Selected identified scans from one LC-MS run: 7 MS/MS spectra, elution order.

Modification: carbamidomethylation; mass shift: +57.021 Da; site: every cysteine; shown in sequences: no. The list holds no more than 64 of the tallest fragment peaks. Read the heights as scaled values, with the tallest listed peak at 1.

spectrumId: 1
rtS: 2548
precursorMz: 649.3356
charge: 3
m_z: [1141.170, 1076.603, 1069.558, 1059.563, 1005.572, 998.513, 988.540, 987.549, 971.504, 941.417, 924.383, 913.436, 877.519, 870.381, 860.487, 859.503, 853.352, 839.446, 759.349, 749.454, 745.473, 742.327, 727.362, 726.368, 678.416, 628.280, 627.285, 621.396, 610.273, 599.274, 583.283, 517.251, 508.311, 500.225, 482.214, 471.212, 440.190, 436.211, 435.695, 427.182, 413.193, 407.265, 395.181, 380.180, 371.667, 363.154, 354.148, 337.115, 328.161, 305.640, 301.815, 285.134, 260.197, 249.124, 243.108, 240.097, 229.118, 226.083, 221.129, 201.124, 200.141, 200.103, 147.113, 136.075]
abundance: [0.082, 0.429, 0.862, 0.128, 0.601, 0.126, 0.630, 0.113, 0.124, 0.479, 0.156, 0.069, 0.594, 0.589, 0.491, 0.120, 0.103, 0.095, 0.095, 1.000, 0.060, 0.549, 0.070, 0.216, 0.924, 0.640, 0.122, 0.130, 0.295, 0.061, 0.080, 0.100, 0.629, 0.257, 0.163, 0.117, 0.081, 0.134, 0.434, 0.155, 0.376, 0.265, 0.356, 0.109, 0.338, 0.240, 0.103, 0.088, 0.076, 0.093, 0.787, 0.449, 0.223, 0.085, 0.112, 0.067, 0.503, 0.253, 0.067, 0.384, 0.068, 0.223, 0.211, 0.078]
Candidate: HFQSQNQAQQAGITFLK 0.99
Annotated peaks:
* 147.113 = y1
* 200.103 = QA internal
* 221.129 = TF-CO internal
* 243.108 = QN internal
* 249.124 = TF internal
* 260.197 = y2
* 285.134 = b2
* 305.640 = b5-H2O++
* 328.161 = QAQ internal
* 363.154 = b6-NH3++
* 371.667 = b6++
* 395.181 = b3-H2O
* 407.265 = y3
* 413.193 = b3
* 427.182 = b7-NH3++
* 435.695 = b7++
* 471.212 = b8++
* 482.214 = b4-H2O
* 500.225 = b4
* 508.311 = y4
* 599.274 = b10++
* 610.273 = b5-H2O
* 621.396 = y5
* 628.280 = b5
* 678.416 = y6
* 742.327 = b6
* 749.454 = y7
* 853.352 = b7-NH3
* 859.503 = y8-H2O
* 860.487 = y8-NH3
* 870.381 = b7
* 877.519 = y8
* 924.383 = b8-NH3
* 941.417 = b8
* 987.549 = y9-H2O
* 988.540 = y9-NH3
* 1005.572 = y9
* 1076.603 = y10

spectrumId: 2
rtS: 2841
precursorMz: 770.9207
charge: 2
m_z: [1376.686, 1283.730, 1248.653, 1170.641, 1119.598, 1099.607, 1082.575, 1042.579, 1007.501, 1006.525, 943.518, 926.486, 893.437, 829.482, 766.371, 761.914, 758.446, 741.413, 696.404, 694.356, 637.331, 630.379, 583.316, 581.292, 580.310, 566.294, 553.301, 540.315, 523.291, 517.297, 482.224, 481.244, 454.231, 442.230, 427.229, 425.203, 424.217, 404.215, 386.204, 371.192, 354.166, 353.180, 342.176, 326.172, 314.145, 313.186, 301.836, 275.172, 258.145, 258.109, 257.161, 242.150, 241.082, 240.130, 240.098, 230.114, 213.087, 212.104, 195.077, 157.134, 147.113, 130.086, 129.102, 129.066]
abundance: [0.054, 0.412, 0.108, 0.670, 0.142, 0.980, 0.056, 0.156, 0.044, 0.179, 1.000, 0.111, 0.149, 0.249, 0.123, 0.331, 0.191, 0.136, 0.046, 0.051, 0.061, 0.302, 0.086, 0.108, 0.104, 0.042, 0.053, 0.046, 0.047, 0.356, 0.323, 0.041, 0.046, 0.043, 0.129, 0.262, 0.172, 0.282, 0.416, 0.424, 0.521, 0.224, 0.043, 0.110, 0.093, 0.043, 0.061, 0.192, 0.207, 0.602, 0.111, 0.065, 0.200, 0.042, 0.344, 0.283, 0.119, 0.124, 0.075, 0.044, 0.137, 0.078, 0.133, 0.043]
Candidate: QELAGVNAQLIEQK 0.99
Annotated peaks:
* 129.066 = AG internal
* 129.102 = y1-H2O
* 130.086 = y1-NH3
* 147.113 = y1
* 230.114 = a2
* 240.098 = b2-H2O
* 241.082 = b2-NH3
* 242.150 = QL internal
* 257.161 = y2-H2O
* 258.109 = b2
* 258.145 = y2-NH3
* 275.172 = y2
* 313.186 = AQL internal
* 314.145 = NAQ internal
* 342.176 = AGVN internal
* 353.180 = b3-H2O
* 354.166 = b3-NH3
* 371.192 = b3
* 386.204 = y3-H2O
* 404.215 = y3
* 424.217 = b4-H2O
* 425.203 = b4-NH3
* 427.229 = NAQL internal
* 442.230 = b4
* 481.244 = b5-H2O
* 482.224 = b5-NH3
* 517.297 = y4
* 580.310 = b6-H2O
* 581.292 = b6-NH3
* 630.379 = y5
* 694.356 = b7-H2O
* 741.413 = y6-NH3
* 758.446 = y6
* 761.914 = p-H2O++
* 766.371 = b8-NH3
* 829.482 = y7
* 893.437 = b9-H2O
* 926.486 = y8-NH3
* 943.518 = y8
* 1006.525 = b10-H2O
* 1007.501 = b10-NH3
* 1042.579 = y9
* 1082.575 = y10-NH3
* 1099.607 = y10
* 1119.598 = b11-H2O
* 1170.641 = y11
* 1248.653 = b12-H2O
* 1283.730 = y12

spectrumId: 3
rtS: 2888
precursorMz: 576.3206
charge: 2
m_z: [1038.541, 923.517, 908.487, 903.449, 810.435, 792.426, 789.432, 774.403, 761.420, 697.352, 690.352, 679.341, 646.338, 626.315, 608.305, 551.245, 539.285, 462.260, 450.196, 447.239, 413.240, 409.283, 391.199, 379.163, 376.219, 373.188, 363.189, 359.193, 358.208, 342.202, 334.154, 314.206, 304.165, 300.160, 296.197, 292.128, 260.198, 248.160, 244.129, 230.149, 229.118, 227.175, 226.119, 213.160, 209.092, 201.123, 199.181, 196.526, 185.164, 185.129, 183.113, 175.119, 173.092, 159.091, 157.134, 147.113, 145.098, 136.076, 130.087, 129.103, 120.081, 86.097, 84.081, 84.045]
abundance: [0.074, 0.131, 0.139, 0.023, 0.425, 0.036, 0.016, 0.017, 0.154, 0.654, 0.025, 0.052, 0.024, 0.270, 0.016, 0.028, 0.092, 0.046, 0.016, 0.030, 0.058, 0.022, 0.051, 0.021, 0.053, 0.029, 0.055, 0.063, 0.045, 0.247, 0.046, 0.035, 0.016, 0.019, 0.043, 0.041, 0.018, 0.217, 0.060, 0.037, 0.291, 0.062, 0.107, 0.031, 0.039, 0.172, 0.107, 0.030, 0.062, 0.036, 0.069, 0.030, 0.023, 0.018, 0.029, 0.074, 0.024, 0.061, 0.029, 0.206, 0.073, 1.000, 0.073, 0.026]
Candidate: LDILASYQTK 0.99
Annotated peaks:
* 84.045 = imm Q-NH3
* 84.081 = imm K-NH3
* 86.097 = imm L/I
* 129.103 = y1-H2O
* 130.087 = y1-NH3
* 136.076 = imm Y
* 147.113 = y1
* 157.134 = LA-CO internal
* 185.129 = LA internal
* 199.181 = IL-CO internal
* 201.123 = a2
* 227.175 = IL internal
* 229.118 = b2
* 230.149 = y2-H2O
* 248.160 = y2
* 292.128 = YQ internal
* 314.206 = a3
* 342.202 = b3
* 358.208 = y3-H2O
* 359.193 = y3-NH3
* 376.219 = y3
* 379.163 = SYQ internal
* 413.240 = DILA internal
* 450.196 = ASYQ internal
* 462.260 = y8++
* 539.285 = y4
* 608.305 = y5-H2O
* 626.315 = y5
* 679.341 = y6-H2O
* 697.352 = y6
* 792.426 = y7-H2O
* 810.435 = y7
* 923.517 = y8
* 1038.541 = y9
Probable second peptide in the scan: DKFWLVDTK [z=2] - b2 244.129, y3 363.189, b3 391.199, y6 761.420, b6 789.432, y7 908.487

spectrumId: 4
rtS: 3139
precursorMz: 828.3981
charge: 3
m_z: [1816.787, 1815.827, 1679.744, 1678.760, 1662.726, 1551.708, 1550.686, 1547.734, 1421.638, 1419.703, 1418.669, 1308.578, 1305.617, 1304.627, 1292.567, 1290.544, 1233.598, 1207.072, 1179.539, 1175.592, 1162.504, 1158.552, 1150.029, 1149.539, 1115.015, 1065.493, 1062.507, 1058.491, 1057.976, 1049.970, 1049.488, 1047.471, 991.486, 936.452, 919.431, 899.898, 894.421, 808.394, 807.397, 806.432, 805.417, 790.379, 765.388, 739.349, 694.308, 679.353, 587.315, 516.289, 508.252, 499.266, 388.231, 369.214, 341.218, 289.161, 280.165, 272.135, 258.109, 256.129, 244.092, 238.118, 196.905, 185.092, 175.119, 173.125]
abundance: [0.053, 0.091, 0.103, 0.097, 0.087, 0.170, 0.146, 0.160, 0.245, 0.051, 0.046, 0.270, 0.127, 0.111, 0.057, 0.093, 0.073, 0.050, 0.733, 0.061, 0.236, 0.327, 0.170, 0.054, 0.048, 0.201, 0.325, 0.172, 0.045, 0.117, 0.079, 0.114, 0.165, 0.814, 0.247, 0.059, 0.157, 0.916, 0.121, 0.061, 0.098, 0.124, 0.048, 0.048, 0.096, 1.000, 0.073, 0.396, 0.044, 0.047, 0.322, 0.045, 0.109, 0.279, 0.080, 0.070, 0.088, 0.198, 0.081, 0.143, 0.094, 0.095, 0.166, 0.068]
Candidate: APSLGELHQELENEQEYQVNR 0.99
Annotated peaks:
* 175.119 = y1
* 185.092 = PS internal
* 238.118 = b3-H2O
* 244.092 = EN internal
* 256.129 = b3
* 258.109 = QE internal
* 272.135 = y2-NH3
* 289.161 = y2
* 341.218 = a4
* 369.214 = b4
* 388.231 = y3
* 499.266 = y4-NH3
* 508.252 = ELHQ internal
* 516.289 = y4
* 679.353 = y5
* 790.379 = y6-H2O
* 805.417 = b8
* 808.394 = y6
* 899.898 = y14-NH3++
* 919.431 = y7-NH3
* 936.452 = y7
* 1047.471 = y8-H2O
* 1049.488 = y17-NH3++
* 1057.976 = y17++
* 1062.507 = b10
* 1065.493 = y8
* 1149.539 = y19-NH3++
* 1162.504 = y9-NH3
* 1175.592 = b11
* 1179.539 = y9
* 1304.627 = b12
* 1308.578 = y10
* 1418.669 = b13
* 1547.734 = b14
* 1550.686 = y12
* 1678.760 = y13
* 1815.827 = y14

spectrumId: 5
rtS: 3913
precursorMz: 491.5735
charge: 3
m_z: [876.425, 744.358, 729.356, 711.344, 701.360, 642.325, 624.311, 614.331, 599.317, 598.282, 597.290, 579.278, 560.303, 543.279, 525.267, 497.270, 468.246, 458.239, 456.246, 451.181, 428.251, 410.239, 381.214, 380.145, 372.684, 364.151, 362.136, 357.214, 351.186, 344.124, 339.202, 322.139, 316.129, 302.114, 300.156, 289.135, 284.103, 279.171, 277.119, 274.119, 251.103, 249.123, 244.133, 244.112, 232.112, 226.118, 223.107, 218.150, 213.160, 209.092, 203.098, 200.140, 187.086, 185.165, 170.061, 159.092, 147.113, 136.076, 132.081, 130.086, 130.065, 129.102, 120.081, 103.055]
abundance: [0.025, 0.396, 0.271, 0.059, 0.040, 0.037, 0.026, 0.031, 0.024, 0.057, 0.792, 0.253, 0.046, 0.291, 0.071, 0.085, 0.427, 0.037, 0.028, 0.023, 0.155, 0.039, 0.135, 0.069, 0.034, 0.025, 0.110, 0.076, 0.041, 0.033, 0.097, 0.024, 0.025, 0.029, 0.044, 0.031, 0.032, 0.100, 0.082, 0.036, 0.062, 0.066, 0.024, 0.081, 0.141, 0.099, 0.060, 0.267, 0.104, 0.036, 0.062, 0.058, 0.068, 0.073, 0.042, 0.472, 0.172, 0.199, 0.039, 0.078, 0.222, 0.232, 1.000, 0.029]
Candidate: DKLADWFESYAK 0.99
Annotated peaks:
* 120.081 = imm F
* 129.102 = y1-H2O
* 130.086 = y1-NH3
* 136.076 = imm Y
* 147.113 = y1
* 159.092 = imm W
* 200.140 = y2-H2O
* 218.150 = y2
* 223.107 = SY-CO internal
* 226.118 = b2-H2O
* 249.123 = FE-CO internal
* 251.103 = SY internal
* 274.119 = DW-CO internal
* 277.119 = FE internal
* 300.156 = LAD internal
* 302.114 = DW internal
* 322.139 = SYA internal
* 339.202 = b3-H2O
* 357.214 = b3
* 362.136 = ESY-H2O internal
* 364.151 = FES internal
* 372.684 = y6++
* 380.145 = ESY internal
* 381.214 = y3
* 410.239 = b4-H2O
* 428.251 = b4
* 451.181 = ESYA internal
* 468.246 = y4
* 525.267 = b5-H2O
* 543.279 = b5
* 579.278 = y5-H2O
* 597.290 = y5
* 701.360 = a6
* 711.344 = b6-H2O
* 729.356 = b6
* 744.358 = y6
* 876.425 = b7

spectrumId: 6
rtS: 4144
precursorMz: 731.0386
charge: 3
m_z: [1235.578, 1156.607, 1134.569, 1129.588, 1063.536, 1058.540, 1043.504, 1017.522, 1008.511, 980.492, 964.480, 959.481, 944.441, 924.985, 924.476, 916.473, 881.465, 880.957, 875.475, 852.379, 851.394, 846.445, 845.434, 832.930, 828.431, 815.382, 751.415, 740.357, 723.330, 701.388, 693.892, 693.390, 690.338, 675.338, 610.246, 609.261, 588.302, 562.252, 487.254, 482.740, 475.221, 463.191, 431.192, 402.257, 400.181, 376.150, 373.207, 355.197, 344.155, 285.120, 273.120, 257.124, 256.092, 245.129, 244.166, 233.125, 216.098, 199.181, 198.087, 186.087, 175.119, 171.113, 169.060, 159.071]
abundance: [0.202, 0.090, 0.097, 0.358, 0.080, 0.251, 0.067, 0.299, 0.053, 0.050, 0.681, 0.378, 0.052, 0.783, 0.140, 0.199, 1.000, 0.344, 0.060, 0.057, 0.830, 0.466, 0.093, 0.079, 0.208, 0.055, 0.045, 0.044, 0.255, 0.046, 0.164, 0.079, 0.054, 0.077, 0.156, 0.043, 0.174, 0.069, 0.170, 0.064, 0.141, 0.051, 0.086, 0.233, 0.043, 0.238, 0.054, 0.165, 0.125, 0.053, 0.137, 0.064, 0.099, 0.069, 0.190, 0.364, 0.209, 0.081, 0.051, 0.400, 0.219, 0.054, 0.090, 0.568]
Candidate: SAGQSPYDVIIVDSIEDARR 0.90
Annotated peaks:
* 175.119 = y1
* 198.087 = b3-H2O
* 216.098 = b3
* 344.155 = b4
* 402.257 = y3
* 431.192 = b5
* 693.390 = y12++
* 828.431 = y7-H2O
* 846.445 = y7
* 880.957 = y15++
* 924.476 = y16++
* 944.441 = y8-NH3
* 1008.511 = y18-NH3++
* 1043.504 = y9-NH3
* 1156.607 = y10-NH3
Probable second peptide in the scan: IEHDDIQIVAVNDPFIEPK [z=3] - y2 244.166, y3 373.207, b5 610.246, b6 723.330, y7 845.434, b7 851.394, y8 959.481, b9 1063.536, y10 1129.588

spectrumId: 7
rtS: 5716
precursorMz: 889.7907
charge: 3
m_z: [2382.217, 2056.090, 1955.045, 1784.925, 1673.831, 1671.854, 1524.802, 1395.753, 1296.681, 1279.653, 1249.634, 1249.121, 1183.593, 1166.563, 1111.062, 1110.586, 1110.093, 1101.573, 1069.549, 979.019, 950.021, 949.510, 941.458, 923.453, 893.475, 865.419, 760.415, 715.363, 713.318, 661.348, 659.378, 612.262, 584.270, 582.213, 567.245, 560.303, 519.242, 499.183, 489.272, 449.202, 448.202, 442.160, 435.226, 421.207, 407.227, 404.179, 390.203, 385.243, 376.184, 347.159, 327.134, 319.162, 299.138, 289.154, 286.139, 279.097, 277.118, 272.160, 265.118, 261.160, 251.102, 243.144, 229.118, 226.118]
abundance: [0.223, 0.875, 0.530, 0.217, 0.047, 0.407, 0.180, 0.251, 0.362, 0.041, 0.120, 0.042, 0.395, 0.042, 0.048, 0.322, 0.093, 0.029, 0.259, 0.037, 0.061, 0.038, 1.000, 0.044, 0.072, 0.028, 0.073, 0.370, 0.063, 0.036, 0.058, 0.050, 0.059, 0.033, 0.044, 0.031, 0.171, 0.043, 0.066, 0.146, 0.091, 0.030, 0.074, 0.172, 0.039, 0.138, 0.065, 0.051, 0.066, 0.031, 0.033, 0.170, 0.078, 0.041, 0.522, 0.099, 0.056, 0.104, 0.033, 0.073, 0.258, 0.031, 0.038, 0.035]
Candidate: GLDYYTGLIFEVINKPEPVAEGDK 0.99
Annotated peaks:
* 229.118 = LD internal
* 243.144 = NK internal
* 251.102 = DY-CO internal
* 261.160 = IF internal
* 265.118 = YT internal
* 272.160 = TGL internal
* 277.118 = FE internal
* 279.097 = DY internal
* 286.139 = b3
* 299.138 = YY-CO internal
* 319.162 = y3
* 327.134 = YY internal
* 376.184 = FEV internal
* 385.243 = TGLI internal
* 390.203 = IFE internal
* 421.207 = a4
* 435.226 = YTGL internal
* 442.160 = DYY internal
* 448.202 = y4
* 449.202 = b4
* 489.272 = IFEV internal
* 519.242 = y5
* 584.270 = a5
* 612.262 = b5
* 713.318 = b6
* 715.363 = y7
* 865.419 = b8-H2O
* 923.453 = y9-H2O
* 941.458 = y9
* 949.510 = y17++
* 1069.549 = y10
* 1101.573 = b20-H2O++
* 1110.093 = y20++
* 1110.586 = b20++
* 1166.563 = y11-NH3
* 1183.593 = y11
* 1249.121 = y22++
* 1279.653 = y12-NH3
* 1296.681 = y12
* 1395.753 = y13
* 1524.802 = y14
* 1671.854 = y15
* 1784.925 = y16
* 1955.045 = y18
* 2056.090 = y19
* 2382.217 = y21

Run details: The sample derives from Sordaria macrospora. The sample: strain: R19027 (wild type); genotype: wild type; genome: PRJNA391581; material: mycelium; time: 7 days; medium: BMM liquid medium; method: trypsin digestion, pH 8. enzyme=trypsin.